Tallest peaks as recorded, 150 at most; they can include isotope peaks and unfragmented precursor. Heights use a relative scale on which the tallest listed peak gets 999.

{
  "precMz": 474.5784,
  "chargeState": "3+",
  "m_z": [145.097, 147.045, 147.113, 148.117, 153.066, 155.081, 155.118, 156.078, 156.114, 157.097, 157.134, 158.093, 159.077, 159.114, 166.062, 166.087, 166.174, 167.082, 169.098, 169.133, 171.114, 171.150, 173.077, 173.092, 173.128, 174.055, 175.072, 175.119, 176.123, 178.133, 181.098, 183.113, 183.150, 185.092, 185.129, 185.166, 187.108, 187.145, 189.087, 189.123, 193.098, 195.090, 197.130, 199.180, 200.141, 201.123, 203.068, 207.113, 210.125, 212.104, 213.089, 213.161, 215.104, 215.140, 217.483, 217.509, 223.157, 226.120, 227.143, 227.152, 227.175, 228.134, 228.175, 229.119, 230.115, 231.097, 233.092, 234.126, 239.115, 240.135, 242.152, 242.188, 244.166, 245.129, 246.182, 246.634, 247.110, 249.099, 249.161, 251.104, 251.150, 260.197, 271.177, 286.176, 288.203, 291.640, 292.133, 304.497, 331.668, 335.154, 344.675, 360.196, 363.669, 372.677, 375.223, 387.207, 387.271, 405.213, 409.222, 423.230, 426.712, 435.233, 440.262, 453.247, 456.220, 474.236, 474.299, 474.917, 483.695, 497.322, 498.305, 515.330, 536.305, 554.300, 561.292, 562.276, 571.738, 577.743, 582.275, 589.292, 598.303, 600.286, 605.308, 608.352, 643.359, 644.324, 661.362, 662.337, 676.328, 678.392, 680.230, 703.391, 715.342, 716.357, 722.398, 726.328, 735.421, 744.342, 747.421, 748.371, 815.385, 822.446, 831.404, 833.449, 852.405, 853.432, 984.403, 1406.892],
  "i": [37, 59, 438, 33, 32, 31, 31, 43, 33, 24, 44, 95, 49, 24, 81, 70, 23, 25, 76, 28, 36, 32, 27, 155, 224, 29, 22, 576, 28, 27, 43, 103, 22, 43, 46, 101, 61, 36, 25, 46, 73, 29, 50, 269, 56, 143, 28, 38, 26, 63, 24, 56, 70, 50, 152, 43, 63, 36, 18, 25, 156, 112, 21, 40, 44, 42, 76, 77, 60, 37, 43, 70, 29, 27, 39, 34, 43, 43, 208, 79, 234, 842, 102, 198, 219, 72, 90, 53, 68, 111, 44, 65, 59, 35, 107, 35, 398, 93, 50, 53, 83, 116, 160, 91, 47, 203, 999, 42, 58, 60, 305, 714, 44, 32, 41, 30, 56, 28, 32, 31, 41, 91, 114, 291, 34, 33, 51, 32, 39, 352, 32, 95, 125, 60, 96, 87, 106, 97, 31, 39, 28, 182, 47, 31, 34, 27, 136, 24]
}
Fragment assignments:
158.093	y(1)-NH3
175.119	y(1)
176.123	y(1) isotope
223.157	a(2)
251.150	b(2)
271.177	y(2)-NH3
288.203	y(2)
291.640	b(5)-H2O^2
335.154	b(6)-H2O^2
363.669	b(7)-H2O^2
387.271	y(3)
435.233	b(4)-H2O
453.247	b(4)
497.322	y(4)-H2O
498.305	y(4)-NH3
515.330	y(4)
582.275	b(5)-H2O
600.286	b(5)
661.362	y(5)-NH3
678.392	y(5)
726.328	b(7)-H2O
735.421	y(6)
744.342	b(7)
822.446	y(7)
Interpretation: IHTTM(ox)SGYQVLR
Estimated confidence: high
Modified residues: oxidation on M5; Calculated monoisotopic mass: 1420.7133 Da; Precursor error: +0.1 ppm; Share of listed intensity explained: 30%; Bonds covered: 9 of 11; Taxon: Homo sapiens

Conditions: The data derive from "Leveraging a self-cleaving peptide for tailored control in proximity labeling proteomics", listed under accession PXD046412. Species: Homo sapiens. Cleavage enzyme: trypsin. Analysis was carried out on Q Exactive HF. Processing: isotope clusters collapsed and converted to charge 1; other peaks left as measured.